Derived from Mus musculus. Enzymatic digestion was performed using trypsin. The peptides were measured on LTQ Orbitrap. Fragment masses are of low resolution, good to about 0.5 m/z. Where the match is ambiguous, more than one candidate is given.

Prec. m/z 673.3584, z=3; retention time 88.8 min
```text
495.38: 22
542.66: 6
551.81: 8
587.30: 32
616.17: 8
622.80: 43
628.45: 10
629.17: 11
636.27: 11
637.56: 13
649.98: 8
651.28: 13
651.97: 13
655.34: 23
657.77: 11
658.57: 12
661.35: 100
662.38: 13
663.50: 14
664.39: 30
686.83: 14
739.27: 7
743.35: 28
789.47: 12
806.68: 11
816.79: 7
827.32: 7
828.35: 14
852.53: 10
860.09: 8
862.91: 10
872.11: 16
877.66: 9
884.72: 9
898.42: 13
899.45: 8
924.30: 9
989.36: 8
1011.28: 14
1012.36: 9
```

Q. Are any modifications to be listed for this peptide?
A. Yes, list a heavy SILAC label on K18.

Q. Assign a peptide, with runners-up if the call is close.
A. QFEQLQAAIHTDLGALEK(+6.02)
How sure: 99%

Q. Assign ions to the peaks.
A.
495.38: y9^2
551.81: y10^2
587.30: y11^2
622.80: y12^2
636.27: y6
686.83: y13^2
739.27: b13-H2O^2
743.35: y14^2
827.32: b7-H2O
828.35: b7-NH3
852.53: y8
860.09: b16-H2O^2
872.11: y16^2
898.42: b8-H2O
989.36: y9

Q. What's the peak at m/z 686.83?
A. The identity of the m/z 686.83 peak is y13^2: the last 13 residues (QAAIHTDLGALEK), charge 2+.